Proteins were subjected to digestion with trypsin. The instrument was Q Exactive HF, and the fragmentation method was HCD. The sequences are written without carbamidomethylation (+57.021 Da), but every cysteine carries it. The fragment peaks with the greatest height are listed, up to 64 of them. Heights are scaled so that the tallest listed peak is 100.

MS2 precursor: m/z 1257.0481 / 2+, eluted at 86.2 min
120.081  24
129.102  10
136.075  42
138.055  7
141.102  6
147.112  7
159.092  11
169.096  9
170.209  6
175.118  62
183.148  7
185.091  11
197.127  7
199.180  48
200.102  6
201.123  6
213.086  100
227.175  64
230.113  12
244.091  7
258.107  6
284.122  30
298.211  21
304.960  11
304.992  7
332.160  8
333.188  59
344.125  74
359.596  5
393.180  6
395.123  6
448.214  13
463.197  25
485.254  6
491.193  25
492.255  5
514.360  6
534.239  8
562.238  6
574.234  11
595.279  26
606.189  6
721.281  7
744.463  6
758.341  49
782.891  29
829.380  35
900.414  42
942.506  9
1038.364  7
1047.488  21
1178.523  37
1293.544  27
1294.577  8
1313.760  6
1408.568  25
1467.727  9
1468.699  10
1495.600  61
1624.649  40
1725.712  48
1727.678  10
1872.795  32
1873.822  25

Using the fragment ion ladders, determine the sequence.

Converting the precursor at m/z 1257.0481 (2+) to neutral mass gives 2512.082 Da.

y series, read from the C-terminus, starting from water plus a proton (19.018):
y1 175.118: +156.100 = R
y3 333.188: +158.070 = a gap that may be A + S, or G + T (this step gives no order)
y4 448.214: +115.026 = D
y5 595.279: +147.065 = F
y6 758.341: +163.062 = Y
y7 829.380: +71.039 = A
y8 900.414: +71.034 = A
y9 1047.488: +147.074 = F
y10 1178.523: +131.035 = M
y11 1293.544: +115.021 = D
y12 1408.568: +115.024 = D
y13 1495.600: +87.032 = S
y14 1624.649: +129.049 = E
y15 1725.712: +101.063 = T
y16 1872.795: +147.083 = F
From the last y ion to the whole peptide (MH+): 640.29 = a gap (residues unknown)

b-ion series, N-terminus onward, starting at 1.007 (a proton):
b2 227.175: +226.168 = a gap consistent with L/I + L/I
b3 298.211: +71.036 = A

From b 298.211, y 1872.795 and the neutral mass: 343.09 = a gap (residues unknown)

So far the sequence reads (226.168 Da)A(343.09 Da)FTESDDMFAAYFD(158.070 Da)R, with masses in place of the unread parts.

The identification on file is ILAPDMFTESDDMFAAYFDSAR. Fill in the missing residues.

Gap 226.168 -> IL (226.168)
Gap 343.09 -> PDM (343.120)
Gap 158.070 -> SA (158.069)
The whole peptide comes to 2512.093 Da, against 2512.082 measured.

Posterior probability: 99%
Annotation:
175.118 → y1
333.188 → y3
448.214 → y4
595.279 → y5
758.341 → y6
829.380 → y7
900.414 → y8
1047.488 → y9
1178.523 → y10
1293.544 → y11
1408.568 → y12
1495.600 → y13
1624.649 → y14
1725.712 → y15
1872.795 → y16
227.175 → b2
298.211 → b3
199.180 → a2
141.102 → int AP-CO
169.096 → int AP
185.091 → int PD-CO
213.086 → int PD
284.122 → int APD
344.125 → int PDM
491.193 → int PDMF
721.281 → int PDMFTE
120.081 → imm. F
136.075 → imm. Y